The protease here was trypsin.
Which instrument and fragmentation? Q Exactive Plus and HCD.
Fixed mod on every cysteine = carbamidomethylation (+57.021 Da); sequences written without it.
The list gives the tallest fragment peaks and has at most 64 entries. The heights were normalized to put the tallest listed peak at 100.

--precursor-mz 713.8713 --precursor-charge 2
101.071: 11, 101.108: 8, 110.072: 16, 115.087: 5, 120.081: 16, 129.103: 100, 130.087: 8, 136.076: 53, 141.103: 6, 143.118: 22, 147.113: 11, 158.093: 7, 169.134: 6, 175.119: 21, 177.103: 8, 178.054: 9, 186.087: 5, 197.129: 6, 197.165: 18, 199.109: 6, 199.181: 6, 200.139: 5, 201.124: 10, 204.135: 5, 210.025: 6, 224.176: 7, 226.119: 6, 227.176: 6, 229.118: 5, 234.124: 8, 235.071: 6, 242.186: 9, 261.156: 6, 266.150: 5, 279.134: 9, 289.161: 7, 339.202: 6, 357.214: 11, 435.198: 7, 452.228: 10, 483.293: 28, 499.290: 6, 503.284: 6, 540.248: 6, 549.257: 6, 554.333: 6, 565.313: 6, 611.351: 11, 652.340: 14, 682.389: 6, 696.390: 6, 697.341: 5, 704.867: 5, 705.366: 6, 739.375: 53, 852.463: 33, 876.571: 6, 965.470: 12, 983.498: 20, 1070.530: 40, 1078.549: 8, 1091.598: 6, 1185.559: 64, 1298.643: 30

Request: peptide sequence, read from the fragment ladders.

With a charge of 2+, the precursor at m/z 713.8713 amounts to 1425.728 Da as a neutral molecule.

For the y series, read from the C-terminus and start from water plus a proton (19.018):
y1 175.119: +156.101 = R
y(n) 289.161: +114.042 = a mass that would fit N, or G + G
y(n) 452.228: +163.067 = Y
y(n) 565.313: +113.085 = L/I
y(n) 652.340: +87.027 = S
y(n) 739.375: +87.035 = S
y(n) 852.463: +113.088 = L/I
y(n) 983.498: +131.035 = M
y(n) 1070.530: +87.032 = S
y(n) 1185.559: +115.029 = D
y(n) 1298.643: +113.084 = L/I
From the last y ion to the intact peptide (MH+): 128.09 = K

The b ions, taken from the N-terminus, build up from a proton (1.007):
b2 242.186: +241.179 = maybe K + L/I; order not shown
b3 357.214: +115.028 = D

The steps fix KLDSMLSSLY[114.042 Da]R, where a mass stands for residues that they leave open. Leu and Ile weigh the same, so both are written L.

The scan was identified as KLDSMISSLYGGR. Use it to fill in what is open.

Gap 114.042 -> GG (114.043)
The whole peptide comes to 1425.729 Da, against 1425.728 measured.

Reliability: near certain, 99%
Labelled peaks: 175.119 = y(1) | 289.161 = y(3) | 452.228 = y(4) | 565.313 = y(5) | 652.340 = y(6) | 739.375 = y(7) | 852.463 = y(8) | 983.498 = y(9) | 1070.530 = y(10) | 1185.559 = y(11) | 1298.643 = y(12) | 242.186 = b(2) | 357.214 = b(3) | 158.093 = y(1)-NH3 | 435.198 = y(4)-NH3 | 224.176 = b(2)-H2O | 339.202 = b(3)-H2O | 101.108 = a(1) | 704.867 = precursor-H2O++ | 705.366 = precursor-NH3++ | 201.124 = int IS | 229.118 = int LD | 136.076 = imm. Y